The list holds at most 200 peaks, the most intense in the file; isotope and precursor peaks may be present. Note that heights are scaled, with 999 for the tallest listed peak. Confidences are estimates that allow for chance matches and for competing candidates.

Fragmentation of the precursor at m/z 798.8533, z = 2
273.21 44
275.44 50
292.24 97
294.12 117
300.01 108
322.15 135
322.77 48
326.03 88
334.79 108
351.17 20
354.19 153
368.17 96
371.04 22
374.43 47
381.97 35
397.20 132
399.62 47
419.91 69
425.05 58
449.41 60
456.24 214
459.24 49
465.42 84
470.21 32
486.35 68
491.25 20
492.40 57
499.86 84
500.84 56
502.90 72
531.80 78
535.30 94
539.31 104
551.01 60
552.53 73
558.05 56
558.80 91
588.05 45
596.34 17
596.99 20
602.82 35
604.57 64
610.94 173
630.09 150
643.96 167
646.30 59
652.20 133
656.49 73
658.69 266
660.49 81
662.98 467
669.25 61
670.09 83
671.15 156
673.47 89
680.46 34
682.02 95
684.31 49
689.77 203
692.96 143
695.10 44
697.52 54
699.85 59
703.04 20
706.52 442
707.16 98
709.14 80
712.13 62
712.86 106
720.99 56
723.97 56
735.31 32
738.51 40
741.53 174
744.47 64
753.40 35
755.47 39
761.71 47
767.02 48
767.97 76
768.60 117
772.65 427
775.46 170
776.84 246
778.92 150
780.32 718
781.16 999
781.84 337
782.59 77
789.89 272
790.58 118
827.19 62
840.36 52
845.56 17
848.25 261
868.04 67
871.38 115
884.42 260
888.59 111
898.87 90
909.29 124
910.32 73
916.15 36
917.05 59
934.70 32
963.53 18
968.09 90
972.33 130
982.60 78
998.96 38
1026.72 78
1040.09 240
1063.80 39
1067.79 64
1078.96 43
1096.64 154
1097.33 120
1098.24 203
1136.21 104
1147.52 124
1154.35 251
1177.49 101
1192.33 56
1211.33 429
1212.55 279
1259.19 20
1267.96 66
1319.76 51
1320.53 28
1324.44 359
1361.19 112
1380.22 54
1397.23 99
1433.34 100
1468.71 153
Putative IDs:
  GQSLGGGMM(ox)VQDDSAK, probability 98%
Formula: C62H105N19O26S2
Observed mass: 1595.692 Da
Fragment assignments: 425.05 [b5-H2O]; 662.98 [y13++ or y6]; 670.09 [b8-H2O]; 671.15 [b8-NH3]; 706.52 [y14++]; 789.89 [p-H2O++]; 909.29 [y8]; 910.32 [y8 isotope]; 1097.33 [y10]; 1154.35 [y11]; 1177.49 [b12]; 1211.33 [y12]; 1324.44 [y13]; 1433.34 [b15-NH3]

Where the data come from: Peptides were produced with trypsin as the protease. Measured on LTQ Orbitrap XL (CID). MS2 resolution: low (0.5 m/z tolerance).